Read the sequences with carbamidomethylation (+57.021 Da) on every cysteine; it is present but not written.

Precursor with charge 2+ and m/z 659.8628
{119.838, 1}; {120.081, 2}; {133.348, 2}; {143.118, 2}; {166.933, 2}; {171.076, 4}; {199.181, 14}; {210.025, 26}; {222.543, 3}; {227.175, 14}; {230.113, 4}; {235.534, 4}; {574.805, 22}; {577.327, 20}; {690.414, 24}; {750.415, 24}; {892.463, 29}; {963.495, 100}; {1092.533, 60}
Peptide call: LLEASDLTVTTR (probable)
Modifications: none; Elemental formula: C56H99N15O21; Monoisotopic mass: 1317.7140 Da; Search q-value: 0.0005; Organism: Clavibacter nebraskensis; Neutral mass: 1317.711 Da; Residues the ladder does not order: S5-D6, T8-R12
Explained peaks:
577.327 → y5
690.414 → y6
892.463 → y8
963.495 → y9
1092.533 → y10
227.175 → b2
199.181 → a2

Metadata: Sample species: Clavibacter nebraskensis NCPPB 2581. Experimental condition: material: bacterial secretome; strain: DOAB232 (weakly aggressive); medium: tomato xylem sap (non-host). enzyme=trypsin. Acquisition instrument: Q Exactive.